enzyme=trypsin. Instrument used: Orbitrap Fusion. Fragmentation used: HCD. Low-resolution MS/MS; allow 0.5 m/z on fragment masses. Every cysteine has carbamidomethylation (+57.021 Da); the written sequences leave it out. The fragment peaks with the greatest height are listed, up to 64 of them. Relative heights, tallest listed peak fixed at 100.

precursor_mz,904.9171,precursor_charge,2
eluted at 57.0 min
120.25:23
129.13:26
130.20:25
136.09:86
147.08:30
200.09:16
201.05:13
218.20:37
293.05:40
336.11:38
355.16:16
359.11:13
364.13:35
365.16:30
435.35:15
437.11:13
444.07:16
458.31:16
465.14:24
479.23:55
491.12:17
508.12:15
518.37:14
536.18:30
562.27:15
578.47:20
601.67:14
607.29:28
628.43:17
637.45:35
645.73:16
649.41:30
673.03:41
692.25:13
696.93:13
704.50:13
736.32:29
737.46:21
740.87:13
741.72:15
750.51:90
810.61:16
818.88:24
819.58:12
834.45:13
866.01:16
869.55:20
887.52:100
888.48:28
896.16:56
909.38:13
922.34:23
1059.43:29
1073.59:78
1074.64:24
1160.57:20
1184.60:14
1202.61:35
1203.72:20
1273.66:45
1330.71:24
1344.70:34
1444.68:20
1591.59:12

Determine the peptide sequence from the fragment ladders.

For the precursor at m/z 904.9171 in charge state 2+, the neutral mass is 1807.820 Da.

The y-ion series, read from the C-terminus, with a start of 19.018 (water plus a proton):
y1 147.08: +128.06 = K/Q
y2 218.20: +71.12 = A
y4 479.23: +261.03 = a gap that may be C(+57.02) + T, or F + N, or M(+15.99) + N (this step gives no order)
y5 578.47: +99.24 = V
y6 649.41: +70.94 = A
y7 750.51: +101.10 = T
y8 887.52: +137.01 = H
y9 1073.59: +186.07 = W
y10 1202.61: +129.02 = E
y11 1273.66: +71.05 = A
y12 1344.70: +71.04 = A
From the final y ion to the full peptide (MH+): 464.13 = an unresolved gap

The b series goes from the N-terminus, and its starting value is a proton (1.007):
b(n) 336.11: +335.10 = an unresolved gap
b(n) 465.14: +129.03 = E
b(n) 536.18: +71.04 = A
b(n) 607.29: +71.11 = A
b(n) 736.32: +129.03 = E
b(n) 922.34: +186.02 = W
b(n) 1059.43: +137.09 = H
b(n) 1160.57: +101.14 = T
b(n) 1330.71: +170.14 = a gap that may be A + V, or G + L/I (this step gives no order)
b(n) 1444.68: +113.97 = N
b(n) 1591.59: +146.91 = F
From the last b ion to the whole peptide (MH+, less water): 199.23 = a gap that may be A + K/Q (this step gives no order)

Combined: [335.10]EAAEWHTAVNFA(K/Q). These steps give only the mass of each gap.

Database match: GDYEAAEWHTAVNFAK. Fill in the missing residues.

335.10: GDY, 335.112 by calculation
Total: 1807.817 Da calculated, 1807.820 Da from the precursor.

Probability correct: 99%
Annotated peaks: {"120.25": "immonium F", "129.13": "y1-H2O", "136.09": "immonium Y", "147.08": "y1", "200.09": "y2-H2O", "218.20": "y2", "336.11": "b3", "435.35": "y8-H2O++", "437.11": "a4", "465.14": "b4", "479.23": "y4", "536.18": "b5", "578.47": "y5", "607.29": "b6", "628.43": "y11-H2O++", "637.45": "y11++", "649.41": "y6", "673.03": "y12++", "736.32": "b7", "750.51": "y7", "818.88": "y14++", "869.55": "y8-H2O", "887.52": "y8", "888.48": "y8 isotope", "896.16": "parent-H2O++", "922.34": "b8", "1059.43": "b9", "1073.59": "y9", "1074.64": "y9 isotope", "1160.57": "b10", "1184.60": "y10-H2O", "1202.61": "y10", "1203.72": "y10 isotope", "1273.66": "y11", "1330.71": "b12", "1344.70": "y12", "1444.68": "b13", "1591.59": "b14"}